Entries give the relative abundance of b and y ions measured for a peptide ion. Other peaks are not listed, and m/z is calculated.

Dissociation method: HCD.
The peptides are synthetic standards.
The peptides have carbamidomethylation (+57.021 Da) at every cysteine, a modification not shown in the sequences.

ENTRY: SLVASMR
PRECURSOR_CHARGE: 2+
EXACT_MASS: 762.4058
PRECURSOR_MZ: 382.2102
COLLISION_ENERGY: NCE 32
mass/charge,Rel. Int.,annotation
563.30,100,y5
464.23,72,y4
201.12,37,b2
175.12,26,y1
393.19,16,y3
306.16,4,y2
300.19,2,b3

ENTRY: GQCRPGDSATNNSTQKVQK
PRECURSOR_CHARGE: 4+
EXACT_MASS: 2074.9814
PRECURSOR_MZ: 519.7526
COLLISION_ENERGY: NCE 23
mass/charge,Rel. Int.,annotation
630.97,100,y17^3+
186.09,15,b2
577.63,6,y16^3+
574.31,6,y10^2+
653.34,3,y12^2+
609.83,3,y11^2+
787.89,2,y15^2+
465.20,2,b9^2+
525.60,2,y15^3+
251.61,1,b4^2+
502.22,1,b4
731.44,1,y6
147.11,1,y1
346.12,1,b3
523.78,1,y9^2+
386.16,1,b7^2+
300.14,1,b5^2+
328.65,1,b6^2+
630.39,1,y5
429.68,1,b8^2+
466.76,1,y8^2+
673.28,1,b13^2+
739.37,1,y14^2+
818.47,1,y7
374.24,1,y3
349.52,1,y9^3+
383.21,1,y10^3+

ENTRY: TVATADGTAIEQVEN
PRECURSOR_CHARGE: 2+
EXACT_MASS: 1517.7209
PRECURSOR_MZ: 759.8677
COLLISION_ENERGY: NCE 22
mass/charge,Rel. Int.,annotation
262.10,100,y2
133.06,99,y1
901.46,64,b10
1257.63,59,b13
1158.56,57,b12
361.17,56,y3
489.23,52,y4
201.12,46,b2
618.27,39,y5
1386.67,34,b14
731.36,26,y6

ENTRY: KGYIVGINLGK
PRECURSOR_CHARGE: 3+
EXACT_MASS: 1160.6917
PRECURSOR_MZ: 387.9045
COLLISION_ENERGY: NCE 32
mass/charge,Rel. Int.,annotation
462.27,100,b4
204.13,75,y2
147.11,65,y1
601.37,61,y6
431.26,49,y4
317.22,45,y3
349.19,27,b3
186.12,25,b2
618.36,20,b6
544.35,9,y5
561.34,4,b5
700.44,4,y7
517.31,4,y10^2+
216.13,3,y4^2+

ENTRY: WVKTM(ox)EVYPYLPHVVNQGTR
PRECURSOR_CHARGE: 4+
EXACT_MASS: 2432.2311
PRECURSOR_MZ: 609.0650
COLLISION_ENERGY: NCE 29
mass/charge,Rel. Int.,annotation
690.87,100,y12^2+
1007.54,68,y9
504.27,63,y9^2+
772.40,46,y13^2+
674.36,31,y6
460.92,29,y12^3+
773.43,26,y7
791.38,23,b6
374.21,21,y10^3+
461.25,20,y4
890.44,20,b7
591.31,17,y15^3+
560.81,17,y10^2+
455.75,14,y8^2+
575.29,12,y5
396.19,11,b6^2+
749.72,11,y19^3+
642.35,10,y11^2+
910.49,8,y8
587.30,6,b14^3+
445.73,5,b7^2+
515.27,5,y13^3+
886.46,5,y15^2+
175.12,5,y1
286.15,5,b2
713.86,4,b11^2+
1053.51,4,b8
333.19,4,y3
762.38,3,b12^2+

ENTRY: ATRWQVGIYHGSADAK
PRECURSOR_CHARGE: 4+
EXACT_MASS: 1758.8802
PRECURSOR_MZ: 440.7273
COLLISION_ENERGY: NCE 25
mass/charge,Rel. Int.,annotation
509.75,100,y10^2+
218.15,60,y2
643.33,43,b5
559.29,42,y11^2+
563.62,39,y15^3+
424.70,24,y8^2+
529.94,24,y14^3+
548.27,24,y6
322.17,18,b5^2+
685.33,13,y7
343.17,10,y7^2+
515.27,9,b4
147.11,8,y1
848.39,8,y8
481.24,8,y9^2+
173.09,6,b2
329.19,6,b3
371.70,4,b6^2+
538.60,4,b15^3+
742.40,3,b6
258.14,3,b4^2+
771.88,3,b14^2+
799.42,2,b7
491.25,2,y5
1018.50,2,y10
373.19,1,y11^3+
404.21,1,y4
623.31,1,y12^2+
333.18,1,y3
678.84,1,b12^2+
514.92,1,b14^3+
165.10,1,b3^2+
246.13,1,y5^2+

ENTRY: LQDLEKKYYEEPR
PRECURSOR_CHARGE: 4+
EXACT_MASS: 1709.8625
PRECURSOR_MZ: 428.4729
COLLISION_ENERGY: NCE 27
mass/charge,Rel. Int.,annotation
272.17,100,y2
533.27,72,y12^3+
490.58,51,y11^3+
530.26,32,y4
452.24,25,y10^3+
556.79,24,y8^2+
693.32,20,y5
401.21,18,y3
621.31,13,y9^2+
677.85,13,y10^2+
357.18,12,b3
856.38,12,y6
242.15,11,b2
735.37,10,y11^2+
492.74,10,y7^2+
175.12,9,y1
136.59,4,y2^2+
984.48,3,y7
347.16,3,y5^2+
480.57,3,b11^3+
470.26,3,b4
599.30,3,b5
371.53,2,y8^3+
414.54,1,y9^3+
437.56,1,b10^3+
394.54,1,b9^3+
509.78,1,b8^2+

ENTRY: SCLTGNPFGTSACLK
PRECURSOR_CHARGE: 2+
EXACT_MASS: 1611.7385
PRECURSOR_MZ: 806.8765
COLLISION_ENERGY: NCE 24
mass/charge,Rel. Int.,annotation
980.49,100,y9
1151.55,30,y11
1252.60,30,y12
248.07,24,b2
736.37,17,y7
633.27,16,b6
361.15,15,b3
462.20,14,b4
1094.53,14,y10
1365.68,11,y13
683.35,10,y13^2+
578.30,9,y5
420.23,6,y3
679.34,5,y6
147.11,5,y1
883.43,5,y8
519.22,4,b5
491.26,4,y4
260.20,3,y2
877.39,3,b8
490.75,3,y9^2+
1353.56,1,b13
1035.46,1,b10
934.41,1,b9
547.77,1,y10^2+
1466.64,1,b14
763.36,1,y14^2+
626.80,1,y12^2+

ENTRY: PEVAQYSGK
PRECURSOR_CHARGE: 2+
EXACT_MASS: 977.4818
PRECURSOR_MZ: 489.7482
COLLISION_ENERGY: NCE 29
mass/charge,Rel. Int.,annotation
752.39,100,y7
227.10,72,b2
653.33,52,y6
147.11,45,y1
881.44,44,y8
454.23,29,y4
326.17,25,b3
582.29,24,y5
204.13,16,y2

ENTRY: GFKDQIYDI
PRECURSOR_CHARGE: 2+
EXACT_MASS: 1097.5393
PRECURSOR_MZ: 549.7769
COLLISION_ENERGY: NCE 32
mass/charge,Rel. Int.,annotation
247.13,100,y2
689.36,67,b6
132.10,62,y1
576.28,44,b5
967.45,25,b8
448.22,19,b4
852.43,18,b7
894.46,13,y7
410.19,10,y3
205.10,8,b2
333.19,5,b3
288.64,3,b5^2+
345.18,2,b6^2+
651.33,1,y5

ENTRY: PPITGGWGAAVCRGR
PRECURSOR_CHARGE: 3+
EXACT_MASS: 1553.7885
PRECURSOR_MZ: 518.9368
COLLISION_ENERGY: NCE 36
mass/charge,Rel. Int.,annotation
624.31,100,y12^2+
729.38,59,y14^2+
680.85,38,y13^2+
573.78,28,y11^2+
175.12,11,y1
545.27,6,y10^2+
423.72,3,y8^2+
846.44,2,y8
908.46,2,b10
232.14,2,y2
308.20,2,b3
516.76,2,y9^2+
548.27,1,y4
195.11,1,b2